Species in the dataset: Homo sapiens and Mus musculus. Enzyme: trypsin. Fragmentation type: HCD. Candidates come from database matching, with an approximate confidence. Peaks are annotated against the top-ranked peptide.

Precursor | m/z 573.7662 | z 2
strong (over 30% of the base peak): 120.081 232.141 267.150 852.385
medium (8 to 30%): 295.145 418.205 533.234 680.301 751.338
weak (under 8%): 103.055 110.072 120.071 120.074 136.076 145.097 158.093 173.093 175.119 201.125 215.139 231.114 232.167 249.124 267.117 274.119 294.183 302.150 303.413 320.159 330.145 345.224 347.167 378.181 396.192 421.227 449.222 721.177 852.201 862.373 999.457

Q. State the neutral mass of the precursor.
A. Neutral mass = 2 × (m/z − 1.00728) = 1145.518 Da.

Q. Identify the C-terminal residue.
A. The residue is arginine (R).

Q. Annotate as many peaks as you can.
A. 120.081: immonium F | 145.097: int. TA-CO | 158.093: y(1)-NH3 | 173.093: int. TA | 175.119: y(1) | 231.114: int. FT-H2O | 232.141: y(2) | 249.124: int. FT | 267.117: y(5)++ | 267.150: a(2) | 295.145: b(2) | 302.150: int. FTA-H2O | 320.159: int. FTA | 330.145: y(3)-NH3 | 347.167: y(3) | 378.181: b(3)-H2O | 396.192: b(3) | 418.205: y(4) | 449.222: b(4)-H2O | 533.234: y(5) | 680.301: y(6) | 751.338: y(7) | 852.385: y(8) | 999.457: y(9)

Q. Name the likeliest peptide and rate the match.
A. {"FFTAFDAN[Deamidated]GR": 0.99}

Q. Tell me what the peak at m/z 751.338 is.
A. mz=751.338; ion=y(7); description=the last 7 residues (AFDANGR), charge 1+

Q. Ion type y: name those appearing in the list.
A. y1, y2, y3, y4, y5, y6, y7, y8 and y9.